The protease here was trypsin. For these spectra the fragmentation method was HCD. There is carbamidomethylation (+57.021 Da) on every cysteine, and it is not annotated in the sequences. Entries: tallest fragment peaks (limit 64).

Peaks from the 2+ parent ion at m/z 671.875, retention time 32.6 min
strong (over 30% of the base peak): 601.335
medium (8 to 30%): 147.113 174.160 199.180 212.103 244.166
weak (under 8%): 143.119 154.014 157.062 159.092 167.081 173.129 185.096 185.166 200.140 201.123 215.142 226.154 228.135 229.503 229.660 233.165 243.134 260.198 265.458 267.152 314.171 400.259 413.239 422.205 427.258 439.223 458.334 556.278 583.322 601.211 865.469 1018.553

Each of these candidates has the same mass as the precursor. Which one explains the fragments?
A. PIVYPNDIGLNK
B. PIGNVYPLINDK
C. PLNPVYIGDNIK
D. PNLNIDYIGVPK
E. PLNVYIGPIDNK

Answer D: PNLNIDYIGVPK. Number of matched b and y ions: 1 for A, 1 for B, 3 for C, 6 for D and 2 for E.

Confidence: 0.99
Ions assigned:
y1	147.113
y2	244.166
y4	400.259
y9	1018.553
b2	212.103
b4	439.223
y2-H2O	226.154
b4-NH3	422.205